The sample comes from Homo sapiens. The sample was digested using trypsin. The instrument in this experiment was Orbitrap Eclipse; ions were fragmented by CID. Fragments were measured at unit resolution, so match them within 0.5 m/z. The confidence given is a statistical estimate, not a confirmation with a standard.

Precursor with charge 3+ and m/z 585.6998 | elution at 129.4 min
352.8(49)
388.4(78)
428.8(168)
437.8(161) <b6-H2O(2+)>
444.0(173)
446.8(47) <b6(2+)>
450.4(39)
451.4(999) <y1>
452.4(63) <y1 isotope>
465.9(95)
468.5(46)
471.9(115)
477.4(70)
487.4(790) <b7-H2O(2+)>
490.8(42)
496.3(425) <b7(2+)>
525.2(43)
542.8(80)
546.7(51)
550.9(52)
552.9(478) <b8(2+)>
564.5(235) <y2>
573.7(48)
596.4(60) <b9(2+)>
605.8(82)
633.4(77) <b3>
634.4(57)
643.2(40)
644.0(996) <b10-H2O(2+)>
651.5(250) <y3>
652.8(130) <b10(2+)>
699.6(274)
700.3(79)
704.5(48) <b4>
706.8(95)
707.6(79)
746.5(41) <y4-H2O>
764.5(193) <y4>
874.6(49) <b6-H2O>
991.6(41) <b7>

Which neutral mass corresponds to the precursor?
M = (m/z − 1.00728) × 3 = 1754.078 Da.

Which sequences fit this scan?
[TMTpro]-TNLASTVLSLK[TMTpro] (confident, 99%)